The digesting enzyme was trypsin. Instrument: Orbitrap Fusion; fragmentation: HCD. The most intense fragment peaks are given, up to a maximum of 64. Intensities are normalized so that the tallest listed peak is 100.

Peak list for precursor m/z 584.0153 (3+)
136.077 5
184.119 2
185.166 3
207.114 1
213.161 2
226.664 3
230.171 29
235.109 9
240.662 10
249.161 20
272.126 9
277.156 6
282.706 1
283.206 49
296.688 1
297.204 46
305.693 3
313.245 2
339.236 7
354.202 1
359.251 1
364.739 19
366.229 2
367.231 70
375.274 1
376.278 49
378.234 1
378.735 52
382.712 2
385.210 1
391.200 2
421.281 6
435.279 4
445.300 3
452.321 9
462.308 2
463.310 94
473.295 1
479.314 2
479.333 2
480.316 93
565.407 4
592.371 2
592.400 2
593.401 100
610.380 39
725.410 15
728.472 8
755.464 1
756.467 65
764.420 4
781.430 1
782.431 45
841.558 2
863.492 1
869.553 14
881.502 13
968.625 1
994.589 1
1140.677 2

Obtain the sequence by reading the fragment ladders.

Precursor neutral mass is 1749.024 Da (m/z 584.0153, charge state 3+).

For the y series, read from the C-terminus and start from water plus a proton (19.018):
y1 376.278: +357.260 = K(+229.16)
y2 463.310: +87.032 = S
y3 610.380: +147.070 = F
y4 725.410: +115.030 = D
y5 782.431: +57.021 = G
y6 881.502: +99.071 = V
y7 994.589: +113.087 = L/I
Difference between MH+ and the last y ion: 755.44 = a gap that this step does not resolve

Reading from the N-terminal end, the b series starts at a proton (1.007):
b1 367.231: +366.224 = H with the terminal +229.16
b2 480.316: +113.085 = L/I
b3 593.401: +113.085 = L/I
b4 756.467: +163.066 = Y
b5 869.553: +113.086 = L/I
b6 968.625: +99.072 = V
b8 1140.677: +172.052 = possibly D + G (order not shown)
From the last b ion up to MH+ less water: 591.34 = a gap that this step does not resolve

[TMT6plex]-HIIYIVGDFSK[TMT6plex], calculated mass 1749.023 Da, is the peptide that was matched. The masses do not tell L from I, so that choice is not read from the ladders.

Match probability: 99%
Assignments: b3 at 593.40, y2 at 463.31, b2 at 480.32, b1 at 367.23, b4 at 756.47, b4^2 at 378.74, y1 at 376.28, b3^2 at 297.20, y5 at 782.43, y3 at 610.38, tag ion at 230.17, internal-IY-CO at 249.16, y4 at 725.41, b5 at 869.55, y6 at 881.50, b2^2 at 240.66, a2 at 452.32, internal-VGD at 272.13, internal-FS at 235.11, a4 at 728.47, a1 at 339.24, internal-IY at 277.16, imm(Y) at 136.08, a3 at 565.41, b5^2 at 435.28, y5-H2O at 764.42, y3^2 at 305.69, internal-IV-CO at 185.17, y2-H2O at 445.30, b2-H2O at 462.31, a5 at 841.56, b8 at 1140.68, b1^2 at 184.12, internal-IV at 213.16, y5-H2O^2 at 382.71, y3-H2O at 592.37, y7 at 994.59, internal-FS-CO at 207.11, y6-H2O at 863.49, b6 at 968.63, internal-IVGD at 385.21, y3-H2O^2 at 296.69, y4-H2O^2 at 354.20, y1-NH3 at 359.25